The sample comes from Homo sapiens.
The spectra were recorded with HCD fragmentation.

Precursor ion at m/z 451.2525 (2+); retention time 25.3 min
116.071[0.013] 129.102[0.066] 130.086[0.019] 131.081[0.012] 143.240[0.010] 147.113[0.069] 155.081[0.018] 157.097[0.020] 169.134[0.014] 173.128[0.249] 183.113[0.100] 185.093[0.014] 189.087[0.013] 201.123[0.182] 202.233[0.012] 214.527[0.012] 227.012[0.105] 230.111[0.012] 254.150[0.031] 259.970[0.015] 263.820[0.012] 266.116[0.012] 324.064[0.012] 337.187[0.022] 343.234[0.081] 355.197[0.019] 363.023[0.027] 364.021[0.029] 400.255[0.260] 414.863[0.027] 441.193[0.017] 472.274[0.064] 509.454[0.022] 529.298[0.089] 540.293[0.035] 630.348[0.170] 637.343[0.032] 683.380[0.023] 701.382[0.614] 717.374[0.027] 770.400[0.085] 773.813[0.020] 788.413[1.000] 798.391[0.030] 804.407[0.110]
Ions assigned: 147.113 y1 +K | 343.234 y3 +PV | 400.255 y4 +G | 529.298 y5 +E | 630.348 y6 +T | 701.382 y7 +A | 788.413 y8 +S | 201.123 b2 +IS | 129.102 y1-H2O | 130.086 y1-NH3 | 770.400 y8-H2O | 183.113 b2-H2O | 254.150 b3-H2O | 355.197 b4-H2O | 173.128 a2 | 155.081 internal GP
Ranking: {"ISATEGPVK": 0.99}
Modifications: none
Monoisotopic mass: 900.4916 Da
Precursor mass error: -1.3 ppm
Bond coverage: 7 of 8
Measured neutral mass: 900.490 Da